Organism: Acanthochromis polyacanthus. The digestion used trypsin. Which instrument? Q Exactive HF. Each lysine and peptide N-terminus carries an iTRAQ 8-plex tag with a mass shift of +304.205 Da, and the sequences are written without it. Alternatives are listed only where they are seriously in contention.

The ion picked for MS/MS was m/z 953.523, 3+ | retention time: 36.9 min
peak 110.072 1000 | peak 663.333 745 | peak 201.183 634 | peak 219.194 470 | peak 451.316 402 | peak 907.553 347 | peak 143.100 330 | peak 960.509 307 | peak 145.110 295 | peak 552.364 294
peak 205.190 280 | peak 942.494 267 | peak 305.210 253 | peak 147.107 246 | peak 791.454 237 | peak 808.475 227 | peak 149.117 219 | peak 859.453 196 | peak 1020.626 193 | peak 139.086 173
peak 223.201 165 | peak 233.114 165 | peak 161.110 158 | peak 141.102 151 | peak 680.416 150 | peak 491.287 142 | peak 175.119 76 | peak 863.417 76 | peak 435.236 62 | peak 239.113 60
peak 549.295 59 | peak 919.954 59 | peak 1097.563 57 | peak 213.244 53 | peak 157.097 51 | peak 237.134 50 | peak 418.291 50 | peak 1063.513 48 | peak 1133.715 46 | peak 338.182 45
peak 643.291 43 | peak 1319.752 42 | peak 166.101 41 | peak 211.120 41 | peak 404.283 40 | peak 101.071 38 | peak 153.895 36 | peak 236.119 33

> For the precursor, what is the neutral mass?
M = (m/z − 1.00728) × 3 = 2857.547 Da.

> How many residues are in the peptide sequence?
Length: 20 residues.

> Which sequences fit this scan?
WGDPVTHVLDDGELLVQQTK
Probability: 0.99

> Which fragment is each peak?
451.316  y1
552.364  y2
680.416  y3
808.475  y4
907.553  y5
1020.626  y6
1133.715  y7
1319.752  y9
491.287  b1
663.333  b3
859.453  b5
960.509  b6
1097.563  b7
549.295  b7(2+)
863.417  b13(2+)
919.954  b14(2+)
791.454  y4-NH3
942.494  b6-H2O
237.134  internal-HV
239.113  internal-TH
338.182  internal-VTH
435.236  internal-PVTH
101.071  imm Q
110.072  imm H
305.210  tag ion

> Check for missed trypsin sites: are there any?
Missed cleavages: none.

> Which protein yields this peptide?
Vesicle-fusing ATPase (A0A3Q1GQH4), residues 516 to 535; it is shared, with other genes numbering 1.